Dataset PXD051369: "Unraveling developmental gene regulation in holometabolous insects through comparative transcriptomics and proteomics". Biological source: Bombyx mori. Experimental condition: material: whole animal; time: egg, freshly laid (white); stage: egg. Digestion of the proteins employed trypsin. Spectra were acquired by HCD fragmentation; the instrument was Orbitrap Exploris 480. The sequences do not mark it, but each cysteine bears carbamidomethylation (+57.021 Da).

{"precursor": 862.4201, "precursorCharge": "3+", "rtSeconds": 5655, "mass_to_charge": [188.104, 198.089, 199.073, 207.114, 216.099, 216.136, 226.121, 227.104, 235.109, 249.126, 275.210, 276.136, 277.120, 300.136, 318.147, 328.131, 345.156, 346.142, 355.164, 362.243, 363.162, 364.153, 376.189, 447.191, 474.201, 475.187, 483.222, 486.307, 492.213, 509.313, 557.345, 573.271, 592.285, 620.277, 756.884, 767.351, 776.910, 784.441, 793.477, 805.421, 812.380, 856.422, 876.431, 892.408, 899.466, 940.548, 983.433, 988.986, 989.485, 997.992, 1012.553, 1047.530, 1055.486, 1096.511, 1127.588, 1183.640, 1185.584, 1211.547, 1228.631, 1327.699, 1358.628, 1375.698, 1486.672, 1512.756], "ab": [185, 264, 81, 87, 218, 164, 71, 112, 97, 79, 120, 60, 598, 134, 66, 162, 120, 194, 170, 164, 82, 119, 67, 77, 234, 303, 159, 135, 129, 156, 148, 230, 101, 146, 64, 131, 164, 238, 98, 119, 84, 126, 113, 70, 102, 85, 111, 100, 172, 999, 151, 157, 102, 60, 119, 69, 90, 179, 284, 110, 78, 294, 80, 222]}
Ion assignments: 997.992 y16^2 | 277.120 int(FE) | 475.187 b4-17 | 1375.698 y11 | 1228.631 y10 | 198.089 b2-18 | 784.441 y6 | 474.201 b4-18 | 573.271 b5-18 | 1512.756 y12 | 216.099 b2 | 346.142 b3-17 | 188.104 a2 | 989.485 y16-17^2 | 355.164 int(PEQ) | 216.136 int(SK) | 362.243 y3 | 483.222 int(PEQQ) | 1047.530 y17^2 | 509.313 y4 | 1012.553 y8 | 767.351 int(PEQQHF) | 492.213 b4 | 856.422 p-18^3 | 275.210 y2 | 345.156 b3-18 | 1127.588 y9 | 364.153 int(SFE) | 876.431 y14-17^2 | 227.104 int(PE) | 1055.486 b9-18 | 899.466 y7 | 988.986 y16-18^2 | 235.109 int(SF) | 1185.584 y19^2 | 207.114 int(SF-28) | 199.073 b2-17 | 249.126 int(FT) | 892.408 b15-18^2 | 376.189 int(FEV) | 756.884 y12^2 | 276.136 int(FQ)
Best candidate: QSFEVPEQQHFTDLDFQFSKK
Confidence in the match: 0.99
Modifications: none
Elemental formula: C118H169N29O37
Explained intensity: 76%
Protein's organism: Bombyx mori
Observed mass: 2584.238 Da
Residues whose order the peaks leave open: Q1-S2, F3-E4, P6-Q9, F16-Q17